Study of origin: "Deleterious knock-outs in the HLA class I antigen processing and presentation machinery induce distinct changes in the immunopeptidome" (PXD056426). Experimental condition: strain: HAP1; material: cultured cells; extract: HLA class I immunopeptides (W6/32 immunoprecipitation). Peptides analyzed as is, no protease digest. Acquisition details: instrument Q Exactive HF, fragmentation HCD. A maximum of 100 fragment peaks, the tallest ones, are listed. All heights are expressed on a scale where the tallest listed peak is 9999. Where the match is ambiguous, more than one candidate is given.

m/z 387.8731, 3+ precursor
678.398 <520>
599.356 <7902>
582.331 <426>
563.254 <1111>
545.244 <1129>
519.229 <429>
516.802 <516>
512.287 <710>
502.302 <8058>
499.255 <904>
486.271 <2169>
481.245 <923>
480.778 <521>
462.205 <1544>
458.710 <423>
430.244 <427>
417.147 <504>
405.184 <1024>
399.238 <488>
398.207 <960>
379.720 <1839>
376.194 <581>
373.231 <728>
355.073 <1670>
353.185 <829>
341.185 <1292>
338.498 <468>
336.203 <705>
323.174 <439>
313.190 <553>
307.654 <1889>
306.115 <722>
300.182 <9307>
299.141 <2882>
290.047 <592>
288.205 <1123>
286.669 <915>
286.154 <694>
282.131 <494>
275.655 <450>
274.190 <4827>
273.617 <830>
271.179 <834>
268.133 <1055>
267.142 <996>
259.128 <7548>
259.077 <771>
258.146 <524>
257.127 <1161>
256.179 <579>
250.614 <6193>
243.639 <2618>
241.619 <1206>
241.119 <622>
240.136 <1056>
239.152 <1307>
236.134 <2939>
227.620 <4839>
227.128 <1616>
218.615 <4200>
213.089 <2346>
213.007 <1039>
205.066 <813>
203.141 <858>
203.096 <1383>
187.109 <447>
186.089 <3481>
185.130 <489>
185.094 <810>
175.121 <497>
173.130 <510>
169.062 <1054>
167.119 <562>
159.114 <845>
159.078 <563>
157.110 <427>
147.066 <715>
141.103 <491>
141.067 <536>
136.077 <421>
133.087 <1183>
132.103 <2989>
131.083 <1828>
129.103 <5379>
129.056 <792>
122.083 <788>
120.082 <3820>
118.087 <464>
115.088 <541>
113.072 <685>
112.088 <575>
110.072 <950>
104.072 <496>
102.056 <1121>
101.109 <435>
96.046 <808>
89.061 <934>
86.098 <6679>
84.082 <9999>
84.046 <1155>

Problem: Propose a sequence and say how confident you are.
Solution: KEM(ox)GTPDVRI (prob. 0.99)

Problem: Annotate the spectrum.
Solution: 84.046: imm(E-H2O) | 84.082: imm(K-NH3) | 86.098: imm(L/I) | 101.109: a1 | 102.056: imm(E) | 112.088: imm(R-NH3) | 132.103: y1 | 203.096: b3++ | 240.136: b2-H2O | 241.119: b2-NH3 | 258.146: b2 | 271.179: y2-NH3 | 273.617: b5-NH3++ | 282.131: b5++ | 288.205: y2 | 300.182: y5++ | 306.115: int. M(ox)GT | 341.185: b3-CH4SO | 398.207: b4-CH4SO | 405.184: b3 | 462.205: b4 | 499.255: b5-CH4SO | 502.302: y4 | 545.244: b5-H2O | 563.254: b5 | 582.331: y5-NH3 | 599.356: y5

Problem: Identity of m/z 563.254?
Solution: At m/z 563.254: b5, corresponding to the first 5 residues (KEMGT), charge 1+.